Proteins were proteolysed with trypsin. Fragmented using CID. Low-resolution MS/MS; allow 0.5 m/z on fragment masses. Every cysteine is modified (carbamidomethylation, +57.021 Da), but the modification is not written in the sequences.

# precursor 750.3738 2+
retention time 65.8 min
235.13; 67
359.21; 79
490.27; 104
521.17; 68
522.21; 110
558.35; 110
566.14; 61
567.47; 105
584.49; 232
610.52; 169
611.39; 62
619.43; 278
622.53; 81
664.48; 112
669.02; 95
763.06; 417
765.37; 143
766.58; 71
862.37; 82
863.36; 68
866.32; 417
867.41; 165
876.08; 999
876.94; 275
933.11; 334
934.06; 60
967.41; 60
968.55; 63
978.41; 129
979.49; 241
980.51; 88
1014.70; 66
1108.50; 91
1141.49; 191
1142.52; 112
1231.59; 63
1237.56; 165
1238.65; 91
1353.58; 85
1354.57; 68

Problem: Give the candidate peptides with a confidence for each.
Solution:
1. YVEELTSRYPDK, probability 99%

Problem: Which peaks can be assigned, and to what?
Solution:
| m/z | ion |
|---|---|
| 866.32 | y7 |
| 619.43 | y10 2+ |
| 979.49 | y8 |
| 1141.49 | b9 |
| 867.41 | y7 13C |
| 1237.56 | y10 |
| 765.37 | y6 |
| 978.41 | b8 |
| 1142.52 | b9 13C |
| 522.21 | y4 |
| 490.27 | y8 2+ |
| 669.02 | y11 2+ |
| 1108.50 | y9 |
| 980.51 | y8 13C |
| 1353.58 | b11 |
| 359.21 | y3 |
| 521.17 | b4 |
| 1354.57 | b11 13C |
| 235.13 | a2 |

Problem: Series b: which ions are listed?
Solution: b4, b8, b9 and b11.

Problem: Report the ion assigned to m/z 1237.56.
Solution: mz=1237.56; ion=y10; description=the last 10 residues (EELTSRYPDK), charge 1+

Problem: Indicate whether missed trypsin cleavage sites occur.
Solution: Yes; the enzyme missed 1, after R8.

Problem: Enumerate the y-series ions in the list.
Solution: y3, y4, y6, y7, y8, y9, y10 and y11.